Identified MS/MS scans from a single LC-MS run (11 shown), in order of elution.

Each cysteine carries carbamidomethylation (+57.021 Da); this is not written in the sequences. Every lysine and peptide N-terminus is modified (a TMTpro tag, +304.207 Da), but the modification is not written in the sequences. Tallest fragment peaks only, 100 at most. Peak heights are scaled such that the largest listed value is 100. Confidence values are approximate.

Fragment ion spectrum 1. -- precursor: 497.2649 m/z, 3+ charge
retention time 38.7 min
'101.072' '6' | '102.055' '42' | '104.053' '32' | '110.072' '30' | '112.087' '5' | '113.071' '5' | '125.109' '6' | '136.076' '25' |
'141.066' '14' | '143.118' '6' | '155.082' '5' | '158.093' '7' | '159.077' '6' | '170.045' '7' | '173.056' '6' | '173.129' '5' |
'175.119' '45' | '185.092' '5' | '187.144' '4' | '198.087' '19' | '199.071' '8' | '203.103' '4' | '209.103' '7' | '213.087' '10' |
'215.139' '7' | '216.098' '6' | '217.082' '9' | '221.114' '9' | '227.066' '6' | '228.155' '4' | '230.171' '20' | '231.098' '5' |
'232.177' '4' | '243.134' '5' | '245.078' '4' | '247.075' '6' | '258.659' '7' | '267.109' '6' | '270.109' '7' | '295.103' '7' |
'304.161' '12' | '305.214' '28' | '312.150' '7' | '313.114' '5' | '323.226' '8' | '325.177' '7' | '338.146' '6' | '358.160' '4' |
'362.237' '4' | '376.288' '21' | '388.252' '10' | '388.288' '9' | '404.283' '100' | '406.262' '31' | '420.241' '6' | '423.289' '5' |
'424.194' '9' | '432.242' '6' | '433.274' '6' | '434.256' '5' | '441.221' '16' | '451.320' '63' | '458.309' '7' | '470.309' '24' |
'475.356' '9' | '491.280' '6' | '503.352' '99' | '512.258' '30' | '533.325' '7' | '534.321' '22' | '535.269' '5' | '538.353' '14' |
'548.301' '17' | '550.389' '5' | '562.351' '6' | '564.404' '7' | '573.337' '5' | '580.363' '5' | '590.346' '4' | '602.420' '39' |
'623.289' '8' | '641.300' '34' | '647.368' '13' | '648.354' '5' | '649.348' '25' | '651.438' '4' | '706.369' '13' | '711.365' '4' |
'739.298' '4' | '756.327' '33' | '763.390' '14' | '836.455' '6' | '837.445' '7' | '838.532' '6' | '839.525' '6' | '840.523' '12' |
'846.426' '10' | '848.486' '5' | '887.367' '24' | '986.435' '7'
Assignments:
175.119  y1
304.161  y2
441.221  y3
221.114  y3^2
512.258  y4
641.300  y5
756.327  y6
887.367  y7
986.435  y8
404.283  b1
503.352  b2
602.420  b3
848.486  b5
158.093  y1-NH3
424.194  y3-NH3
623.289  y5-H2O
312.150  y5-H2O^2
739.298  y6-NH3
376.288  a1
475.356  a2
209.103  int AH
217.082  int DE-CO
227.066  int DE-H2O
245.078  int DE
247.075  int MD
267.109  int HE
338.146  int EAH
102.055  E immonium
104.053  M immonium
110.072  H immonium
112.087  R-NH3 immonium
305.214  cleaved tag
Peptide matches:
1) VVVMDEAHER with an M+1 precursor (confidence 0.99)
Formula: C57[13C]7H106N16[15N]2O20S | Explained intensity: 52%

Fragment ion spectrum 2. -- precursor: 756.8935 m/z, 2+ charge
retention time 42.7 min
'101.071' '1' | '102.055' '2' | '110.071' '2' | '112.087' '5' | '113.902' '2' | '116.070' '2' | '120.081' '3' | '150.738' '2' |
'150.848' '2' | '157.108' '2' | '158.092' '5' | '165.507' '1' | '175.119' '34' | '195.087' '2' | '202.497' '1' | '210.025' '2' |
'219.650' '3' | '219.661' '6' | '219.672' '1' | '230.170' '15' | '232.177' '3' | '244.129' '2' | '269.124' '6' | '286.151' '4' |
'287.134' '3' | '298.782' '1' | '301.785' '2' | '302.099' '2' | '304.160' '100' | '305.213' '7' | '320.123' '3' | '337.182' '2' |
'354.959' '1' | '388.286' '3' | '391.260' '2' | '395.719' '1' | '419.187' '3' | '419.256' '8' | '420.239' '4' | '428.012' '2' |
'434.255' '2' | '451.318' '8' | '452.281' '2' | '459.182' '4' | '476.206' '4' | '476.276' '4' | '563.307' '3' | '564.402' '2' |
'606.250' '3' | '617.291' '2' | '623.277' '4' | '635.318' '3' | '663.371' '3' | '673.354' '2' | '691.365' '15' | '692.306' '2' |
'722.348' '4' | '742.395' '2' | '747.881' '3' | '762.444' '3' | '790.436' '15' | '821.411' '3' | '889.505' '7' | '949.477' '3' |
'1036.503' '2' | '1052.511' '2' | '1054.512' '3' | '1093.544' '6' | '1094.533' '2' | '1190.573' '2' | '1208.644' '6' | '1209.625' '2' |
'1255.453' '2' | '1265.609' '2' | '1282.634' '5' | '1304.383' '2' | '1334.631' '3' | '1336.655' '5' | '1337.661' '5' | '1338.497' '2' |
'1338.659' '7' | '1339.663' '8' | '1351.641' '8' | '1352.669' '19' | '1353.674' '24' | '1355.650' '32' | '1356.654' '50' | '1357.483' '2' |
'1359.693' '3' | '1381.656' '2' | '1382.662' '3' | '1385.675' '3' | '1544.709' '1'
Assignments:
175.119  y1
304.160  y2
419.187  y3
476.206  y4
623.277  y5
722.348  y6
821.411  y7
949.477  y8
1036.503  y9
419.256  b1
476.276  b2
563.307  b3
691.365  b4
790.436  b5
889.505  b6
1337.661  b10
157.108  y1-H2O
158.092  y1-NH3
286.151  y2-H2O
287.134  y2-NH3
459.182  y4-NH3
606.250  y5-NH3
673.354  b4-H2O
391.260  a1
663.371  a4
762.444  a5
747.881  parent-NH3^2
302.099  int GDE
320.123  int FGD
101.071  Q immonium
102.055  E immonium
112.087  R-NH3 immonium
120.081  F immonium
305.213  cleaved tag
1338.659  b10 isotope
1339.663  b10 2nd isotope
Peptide matches:
1) NGSQVVFGDER with an M+1 precursor (confidence 0.99)
Formula: C58[13C]7H103N17[15N]2O22 | Explained intensity: 51%

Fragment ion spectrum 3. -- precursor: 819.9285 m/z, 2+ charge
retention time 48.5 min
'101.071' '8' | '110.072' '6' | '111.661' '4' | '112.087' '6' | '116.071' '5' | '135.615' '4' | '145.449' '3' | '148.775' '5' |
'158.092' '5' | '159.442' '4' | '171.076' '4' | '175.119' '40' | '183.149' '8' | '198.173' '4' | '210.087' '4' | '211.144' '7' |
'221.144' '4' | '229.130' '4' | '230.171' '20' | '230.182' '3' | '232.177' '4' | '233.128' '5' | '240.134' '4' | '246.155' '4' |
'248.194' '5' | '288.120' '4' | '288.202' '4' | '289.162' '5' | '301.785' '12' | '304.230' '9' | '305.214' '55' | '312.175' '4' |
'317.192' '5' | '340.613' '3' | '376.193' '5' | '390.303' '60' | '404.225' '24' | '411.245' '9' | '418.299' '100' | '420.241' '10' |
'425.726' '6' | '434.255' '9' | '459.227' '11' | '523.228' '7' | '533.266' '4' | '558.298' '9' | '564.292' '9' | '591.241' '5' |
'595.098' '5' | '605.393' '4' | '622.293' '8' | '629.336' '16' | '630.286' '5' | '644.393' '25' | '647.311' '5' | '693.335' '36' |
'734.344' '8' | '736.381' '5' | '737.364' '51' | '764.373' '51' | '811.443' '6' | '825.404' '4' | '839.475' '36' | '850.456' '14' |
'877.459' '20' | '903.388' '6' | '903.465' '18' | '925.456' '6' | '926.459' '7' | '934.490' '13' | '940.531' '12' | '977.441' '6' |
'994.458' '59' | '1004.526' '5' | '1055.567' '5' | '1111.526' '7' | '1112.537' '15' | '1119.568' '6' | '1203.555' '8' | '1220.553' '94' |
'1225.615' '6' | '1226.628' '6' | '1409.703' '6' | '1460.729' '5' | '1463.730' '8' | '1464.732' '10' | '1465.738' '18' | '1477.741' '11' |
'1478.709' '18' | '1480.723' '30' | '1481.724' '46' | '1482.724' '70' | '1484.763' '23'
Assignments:
175.119  y1
246.155  y2
317.192  y3
404.225  y4
533.266  y5
647.311  y6
734.344  y7
994.458  y9
1220.553  y11
418.299  b1
644.393  b3
1463.730  b11
158.092  y1-NH3
229.130  y2-NH3
630.286  y6-NH3
390.303  a1
288.120  int ESA
591.241  int PYSNE
112.087  R-NH3 immonium
305.214  cleaved tag
1464.732  b11 isotope
Peptide matches:
1) LPEPYSNESAAR with an M+1 precursor (confidence 0.99)
Formula: C65[13C]7H113N17[15N]2O24 | Explained intensity: 39%

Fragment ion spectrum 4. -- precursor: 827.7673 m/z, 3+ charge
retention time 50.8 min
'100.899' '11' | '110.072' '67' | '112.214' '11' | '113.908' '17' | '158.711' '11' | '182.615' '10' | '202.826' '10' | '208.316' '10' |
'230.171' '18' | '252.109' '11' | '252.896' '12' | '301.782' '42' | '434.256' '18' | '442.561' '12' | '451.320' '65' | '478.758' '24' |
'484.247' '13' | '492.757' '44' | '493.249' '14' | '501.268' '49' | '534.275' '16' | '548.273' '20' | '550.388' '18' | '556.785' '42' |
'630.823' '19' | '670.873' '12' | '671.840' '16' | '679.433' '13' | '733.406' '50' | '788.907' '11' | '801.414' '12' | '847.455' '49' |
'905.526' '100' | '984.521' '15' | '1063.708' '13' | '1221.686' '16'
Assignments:
451.320  y1
550.388  y2
679.433  y3
905.526  y5
1221.686  y8
434.256  b1
733.406  b4
847.455  b5
984.521  b6
492.757  b6^2
556.785  b7^2
484.247  b6-NH3^2
548.273  b7-NH3^2
671.840  b9-H2O^2
252.109  int NH
110.072  H immonium
Peptide matches:
1) EALDNHQFTNTPEEVK with an M+1 precursor (confidence 0.90)
2) EALDNHQFTN[Deamidated]TPEEVK (confidence 0.10)
A deamidated peptide is hard to tell from a heavier isotope of the unmodified one.
Formula: C96[13C]14H172N24[15N]4O36 | Explained intensity: 63%

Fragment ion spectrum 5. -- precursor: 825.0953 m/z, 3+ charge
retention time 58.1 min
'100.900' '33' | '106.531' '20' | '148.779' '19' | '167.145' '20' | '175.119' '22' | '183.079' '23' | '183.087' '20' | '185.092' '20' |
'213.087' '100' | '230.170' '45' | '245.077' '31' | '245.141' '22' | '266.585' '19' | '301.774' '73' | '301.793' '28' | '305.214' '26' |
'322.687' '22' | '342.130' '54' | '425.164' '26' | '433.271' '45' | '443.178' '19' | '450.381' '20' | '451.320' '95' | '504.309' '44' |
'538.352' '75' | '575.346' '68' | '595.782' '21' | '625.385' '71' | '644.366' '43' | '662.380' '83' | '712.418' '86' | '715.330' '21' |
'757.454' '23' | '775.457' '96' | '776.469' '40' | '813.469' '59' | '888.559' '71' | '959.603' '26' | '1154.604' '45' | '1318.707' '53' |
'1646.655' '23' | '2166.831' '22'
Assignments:
451.320  y1
538.352  y2
625.385  y3
712.418  y4
813.469  y5
1154.604  y8
433.271  b1
504.309  b2
575.346  b3
662.380  b4
775.457  b5
888.559  b6
959.603  b7
1318.707  b10
644.366  b4-H2O
757.454  b5-H2O
185.092  int DP-CO
213.087  int DP
245.077  int DE
342.130  int EDP
443.178  int PDET
305.214  cleaved tag
Peptide matches:
1) QAASLLADEDPDETSSSK with an M+1 precursor (confidence 0.99)
Formula: C91[13C]14H172N22[15N]4O41 | Explained intensity: 70%

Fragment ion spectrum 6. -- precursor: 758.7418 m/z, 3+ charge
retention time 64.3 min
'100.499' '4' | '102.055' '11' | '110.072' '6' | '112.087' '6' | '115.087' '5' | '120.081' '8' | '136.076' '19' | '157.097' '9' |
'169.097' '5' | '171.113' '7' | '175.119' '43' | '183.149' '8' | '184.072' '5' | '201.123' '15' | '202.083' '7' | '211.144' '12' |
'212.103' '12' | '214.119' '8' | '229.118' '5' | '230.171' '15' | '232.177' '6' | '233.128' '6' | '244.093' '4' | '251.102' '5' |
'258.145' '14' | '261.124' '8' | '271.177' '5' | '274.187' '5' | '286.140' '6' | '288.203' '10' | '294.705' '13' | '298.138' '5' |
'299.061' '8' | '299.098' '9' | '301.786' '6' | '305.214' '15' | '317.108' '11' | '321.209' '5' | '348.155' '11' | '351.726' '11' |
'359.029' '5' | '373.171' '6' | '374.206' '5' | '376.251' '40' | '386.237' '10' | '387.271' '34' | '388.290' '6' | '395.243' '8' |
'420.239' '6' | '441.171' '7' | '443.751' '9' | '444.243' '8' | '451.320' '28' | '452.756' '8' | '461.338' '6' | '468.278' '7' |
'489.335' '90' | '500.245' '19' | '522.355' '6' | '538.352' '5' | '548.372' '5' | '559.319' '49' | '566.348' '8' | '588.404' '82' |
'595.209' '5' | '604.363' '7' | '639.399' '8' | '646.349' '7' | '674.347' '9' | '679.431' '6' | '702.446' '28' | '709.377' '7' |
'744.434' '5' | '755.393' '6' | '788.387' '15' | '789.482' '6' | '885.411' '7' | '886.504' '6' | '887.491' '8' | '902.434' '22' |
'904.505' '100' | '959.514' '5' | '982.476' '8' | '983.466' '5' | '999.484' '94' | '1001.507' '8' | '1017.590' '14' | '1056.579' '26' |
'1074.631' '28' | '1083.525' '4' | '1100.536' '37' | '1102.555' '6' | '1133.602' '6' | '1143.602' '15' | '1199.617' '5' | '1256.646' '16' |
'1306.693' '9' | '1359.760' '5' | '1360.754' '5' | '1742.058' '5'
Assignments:
175.119  y1
288.203  y2
387.271  y3
559.319  y5
674.347  y6
788.387  y7
902.434  y8
999.484  y9
500.245  y9^2
1100.536  y10
376.251  b1
489.335  b2
588.404  b3
702.446  b4
789.482  b5
904.505  b6
1017.590  b7
271.177  y2-NH3
885.411  y8-NH3
461.338  a2
157.097  int GV
171.113  int LG
184.072  int NS-H2O
201.123  int VT
202.083  int NS
212.103  int PN
214.119  int VN
229.118  int DL
258.145  int GVT
286.140  int DLG
299.098  int NSD-H2O
317.108  int NSD
373.171  int SDLG
441.171  int PNND
112.087  R-NH3 immonium
305.214  cleaved tag
Peptide matches:
1) AIVNSDLGVTPNNDGDVIR with an M+1 precursor (confidence 0.99)
Formula: C90[13C]7H162N26[15N]2O34 | Explained intensity: 62%

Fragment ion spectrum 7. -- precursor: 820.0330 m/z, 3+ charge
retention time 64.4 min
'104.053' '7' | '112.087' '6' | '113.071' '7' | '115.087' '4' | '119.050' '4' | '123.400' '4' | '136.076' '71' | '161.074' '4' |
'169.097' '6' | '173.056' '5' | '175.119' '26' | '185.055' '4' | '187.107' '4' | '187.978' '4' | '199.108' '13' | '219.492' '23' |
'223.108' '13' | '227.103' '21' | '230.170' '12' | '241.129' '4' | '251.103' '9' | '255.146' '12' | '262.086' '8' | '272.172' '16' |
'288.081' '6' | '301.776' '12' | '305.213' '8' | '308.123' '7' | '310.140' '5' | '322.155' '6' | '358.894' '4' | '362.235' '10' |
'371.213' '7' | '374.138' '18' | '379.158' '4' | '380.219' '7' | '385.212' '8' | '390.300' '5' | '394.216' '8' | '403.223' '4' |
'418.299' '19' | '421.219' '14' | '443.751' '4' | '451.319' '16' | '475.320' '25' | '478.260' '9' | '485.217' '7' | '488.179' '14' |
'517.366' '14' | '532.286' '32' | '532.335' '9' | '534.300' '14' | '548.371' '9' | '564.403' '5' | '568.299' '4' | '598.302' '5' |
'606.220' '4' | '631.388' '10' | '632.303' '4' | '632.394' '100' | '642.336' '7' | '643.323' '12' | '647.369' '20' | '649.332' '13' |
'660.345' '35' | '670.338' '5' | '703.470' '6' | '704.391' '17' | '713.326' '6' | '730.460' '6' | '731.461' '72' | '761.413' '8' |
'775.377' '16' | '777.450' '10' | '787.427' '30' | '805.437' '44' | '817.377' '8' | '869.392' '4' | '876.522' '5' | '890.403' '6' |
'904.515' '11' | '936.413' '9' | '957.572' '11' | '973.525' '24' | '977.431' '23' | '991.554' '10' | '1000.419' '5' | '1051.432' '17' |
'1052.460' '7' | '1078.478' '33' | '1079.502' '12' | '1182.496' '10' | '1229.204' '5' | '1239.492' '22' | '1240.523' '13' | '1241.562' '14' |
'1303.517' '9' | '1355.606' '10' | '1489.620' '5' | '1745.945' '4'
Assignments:
175.119  y1
322.155  y2
485.217  y3
598.302  y4
713.326  y5
362.235  b1
475.320  b2
532.335  b3
647.369  b4
704.391  b5
805.437  b6
904.515  b7
421.219  y3-CH4SO
534.300  y4-CH4SO
649.332  y5-CH4SO
936.413  y8-CH4SO
1051.432  y9-CH4SO
1239.492  y11-CH4SO
787.427  b6-H2O
973.525  b8-H2O
288.081  int DDG
308.123  int SYG
104.053  M immonium
112.087  R-NH3 immonium
136.076  Y immonium
305.213  cleaved tag
Peptide matches:
1) GIGDGTVSYGMDDGDDIYM[Oxidation]R with an M+1 precursor (confidence 0.99)
Formula: C96[13C]7H158N24[15N]2O39S2 | Explained intensity: 33%

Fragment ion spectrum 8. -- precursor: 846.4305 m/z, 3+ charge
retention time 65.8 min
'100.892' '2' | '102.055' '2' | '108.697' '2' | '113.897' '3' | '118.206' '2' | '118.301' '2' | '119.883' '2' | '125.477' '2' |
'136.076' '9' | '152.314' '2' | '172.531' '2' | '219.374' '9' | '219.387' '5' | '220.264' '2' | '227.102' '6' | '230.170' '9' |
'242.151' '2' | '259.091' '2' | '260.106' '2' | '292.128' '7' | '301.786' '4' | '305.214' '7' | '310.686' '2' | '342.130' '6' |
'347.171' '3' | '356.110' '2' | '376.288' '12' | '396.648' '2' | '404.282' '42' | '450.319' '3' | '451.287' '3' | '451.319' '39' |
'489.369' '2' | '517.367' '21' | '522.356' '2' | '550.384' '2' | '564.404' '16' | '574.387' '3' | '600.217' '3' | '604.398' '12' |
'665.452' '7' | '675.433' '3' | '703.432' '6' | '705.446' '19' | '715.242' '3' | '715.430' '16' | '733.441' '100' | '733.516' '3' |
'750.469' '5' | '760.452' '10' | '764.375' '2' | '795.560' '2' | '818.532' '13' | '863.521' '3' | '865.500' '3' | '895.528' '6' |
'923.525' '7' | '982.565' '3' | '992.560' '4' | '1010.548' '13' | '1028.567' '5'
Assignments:
451.319  y1
564.404  y2
665.452  y3
404.282  b1
517.367  b2
574.387  b3
703.432  b4
760.452  b5
1010.548  b7
863.521  y5-CH4SO
992.560  y6-CH4SO
376.288  a1
489.369  a2
675.433  a4
342.130  int PED
600.217  int PEDEE
715.242  int PEDEED
102.055  E immonium
136.076  Y immonium
305.214  cleaved tag
Peptide matches:
1) VLGEGYSPEDEEDM[Oxidation]TIK with an M+1 precursor (confidence 0.99)
Formula: C97[13C]14H176N20[15N]4O40S | Explained intensity: 42%

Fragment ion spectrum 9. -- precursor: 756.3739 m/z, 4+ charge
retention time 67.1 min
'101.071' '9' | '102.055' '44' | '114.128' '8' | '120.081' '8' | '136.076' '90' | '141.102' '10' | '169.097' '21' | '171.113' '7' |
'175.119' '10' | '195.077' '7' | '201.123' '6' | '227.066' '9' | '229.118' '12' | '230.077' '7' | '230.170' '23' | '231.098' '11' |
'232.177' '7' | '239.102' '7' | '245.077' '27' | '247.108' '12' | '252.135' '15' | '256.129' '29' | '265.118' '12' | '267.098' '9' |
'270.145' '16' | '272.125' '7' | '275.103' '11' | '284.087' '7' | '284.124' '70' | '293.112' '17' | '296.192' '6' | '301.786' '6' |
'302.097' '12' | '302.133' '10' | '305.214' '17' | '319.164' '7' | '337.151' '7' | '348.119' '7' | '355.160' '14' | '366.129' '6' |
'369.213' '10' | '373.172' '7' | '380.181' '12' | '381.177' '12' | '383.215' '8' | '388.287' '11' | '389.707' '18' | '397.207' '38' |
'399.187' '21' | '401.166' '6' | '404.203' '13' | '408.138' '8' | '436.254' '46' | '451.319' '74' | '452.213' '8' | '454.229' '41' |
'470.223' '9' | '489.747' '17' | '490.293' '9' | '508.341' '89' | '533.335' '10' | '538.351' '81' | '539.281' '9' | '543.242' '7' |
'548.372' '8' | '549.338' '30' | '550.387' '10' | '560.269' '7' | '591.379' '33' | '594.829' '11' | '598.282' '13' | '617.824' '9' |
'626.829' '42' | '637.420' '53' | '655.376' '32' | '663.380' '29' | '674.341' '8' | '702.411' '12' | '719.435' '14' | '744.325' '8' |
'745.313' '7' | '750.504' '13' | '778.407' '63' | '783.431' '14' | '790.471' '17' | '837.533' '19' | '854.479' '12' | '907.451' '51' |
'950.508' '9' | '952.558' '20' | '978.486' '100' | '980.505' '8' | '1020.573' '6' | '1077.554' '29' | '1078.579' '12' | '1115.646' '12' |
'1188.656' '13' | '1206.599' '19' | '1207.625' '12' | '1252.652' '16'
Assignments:
451.319  y1
508.341  y2
655.376  y3
783.431  y4
854.479  y5
1252.652  y9
626.829  y9^2
436.254  b1
549.338  b2
663.380  b3
778.407  b4
907.451  b5
978.486  b6
1077.554  b7
1206.599  b8
591.379  y3-CH4SO
719.435  y4-CH4SO
790.471  y5-CH4SO
1188.656  y9-CH4SO
594.829  y9-CH4SO^2
617.824  y9-H2O^2
252.135  int PAT-H2O
270.145  int PAT
272.125  int DGV
284.087  int EDG-H2O
284.124  int ATE-H2O
302.097  int EDG
302.133  int ATE
369.213  int VPAT
373.172  int ATEA
399.187  int PATE
401.166  int EDGV
408.138  int YED
470.223  int PATEA
598.282  int PATEAQ
101.071  Q immonium
102.055  E immonium
136.076  Y immonium
305.214  cleaved tag
Peptide matches:
1) MLNDEAVEYEDGVPATEAQM[Oxidation]GK with an M+1 precursor (confidence 0.99)
Formula: C116[13C]14H207N27[15N]4O46S2 | Explained intensity: 57%

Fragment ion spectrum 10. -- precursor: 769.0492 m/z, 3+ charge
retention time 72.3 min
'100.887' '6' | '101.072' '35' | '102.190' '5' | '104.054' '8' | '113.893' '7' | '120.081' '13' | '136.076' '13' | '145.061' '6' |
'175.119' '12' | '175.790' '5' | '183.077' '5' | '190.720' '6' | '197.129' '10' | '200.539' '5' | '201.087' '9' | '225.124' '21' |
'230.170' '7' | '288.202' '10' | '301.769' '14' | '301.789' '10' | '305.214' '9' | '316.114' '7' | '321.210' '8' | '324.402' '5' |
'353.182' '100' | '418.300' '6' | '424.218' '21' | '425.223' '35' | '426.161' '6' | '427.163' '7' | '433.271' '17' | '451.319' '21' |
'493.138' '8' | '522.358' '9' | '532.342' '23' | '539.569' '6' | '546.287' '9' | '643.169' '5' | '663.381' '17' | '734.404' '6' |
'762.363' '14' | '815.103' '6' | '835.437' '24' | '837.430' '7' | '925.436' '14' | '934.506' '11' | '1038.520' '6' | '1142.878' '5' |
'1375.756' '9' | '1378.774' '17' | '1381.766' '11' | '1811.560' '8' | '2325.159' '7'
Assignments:
175.119  y1
288.202  y2
546.287  y4
762.363  y6
925.436  y7
1038.520  y8
433.271  b1
532.342  b2
663.381  b3
835.437  b5
934.506  b6
101.072  Q immonium
104.054  M immonium
136.076  Y immonium
305.214  cleaved tag
Peptide matches:
1) QVMN[Deamidated]GVCTALYTDEELR with an M+1 precursor (confidence 0.90)
Formula: C91[13C]7H159N23[15N]2O34S2 | Explained intensity: 33%

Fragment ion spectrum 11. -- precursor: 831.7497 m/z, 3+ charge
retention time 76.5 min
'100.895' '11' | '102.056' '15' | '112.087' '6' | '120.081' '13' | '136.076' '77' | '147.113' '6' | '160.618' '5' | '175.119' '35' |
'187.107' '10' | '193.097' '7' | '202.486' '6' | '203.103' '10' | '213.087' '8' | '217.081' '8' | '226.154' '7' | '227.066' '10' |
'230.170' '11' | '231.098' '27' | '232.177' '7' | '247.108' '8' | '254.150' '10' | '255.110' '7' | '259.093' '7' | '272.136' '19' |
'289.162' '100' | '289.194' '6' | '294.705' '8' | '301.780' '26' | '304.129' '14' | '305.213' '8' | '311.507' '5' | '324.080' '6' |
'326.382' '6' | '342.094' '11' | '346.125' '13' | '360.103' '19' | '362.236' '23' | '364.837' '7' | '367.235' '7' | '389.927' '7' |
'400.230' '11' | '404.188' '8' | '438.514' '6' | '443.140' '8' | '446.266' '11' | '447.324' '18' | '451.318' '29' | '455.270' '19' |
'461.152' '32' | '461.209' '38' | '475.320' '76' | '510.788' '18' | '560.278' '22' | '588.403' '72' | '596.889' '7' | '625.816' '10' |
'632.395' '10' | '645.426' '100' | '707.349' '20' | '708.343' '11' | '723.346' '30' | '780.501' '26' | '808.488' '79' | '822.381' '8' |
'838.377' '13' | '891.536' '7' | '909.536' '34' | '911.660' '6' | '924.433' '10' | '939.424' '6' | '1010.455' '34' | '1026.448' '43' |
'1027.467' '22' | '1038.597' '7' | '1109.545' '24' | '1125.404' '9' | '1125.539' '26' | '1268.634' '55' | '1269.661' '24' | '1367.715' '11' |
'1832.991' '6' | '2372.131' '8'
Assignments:
175.119  y1
1010.455  y9
362.236  b1
475.320  b2
588.403  b3
645.426  b4
808.488  b5
909.536  b6
447.324  a2
102.056  E immonium
112.087  R-NH3 immonium
120.081  F immonium
136.076  Y immonium
305.213  cleaved tag
Peptide matches:
1) GILGYTEEDVVSNDFLGDSR with an M+3 precursor (confidence 0.90)
Formula: C102[13C]7H169N25[15N]2O39 | Explained intensity: 37%

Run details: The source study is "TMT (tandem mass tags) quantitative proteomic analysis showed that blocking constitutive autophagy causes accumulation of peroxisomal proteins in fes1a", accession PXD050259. Sample organism: Arabidopsis thaliana. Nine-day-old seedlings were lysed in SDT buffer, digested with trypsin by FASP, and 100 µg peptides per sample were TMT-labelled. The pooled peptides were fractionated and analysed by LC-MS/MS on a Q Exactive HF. Sample conditions: material: seedlings; medium: MS solid medium. Digestion was done with trypsin. Run on Q Exactive HF, fragmented with HCD.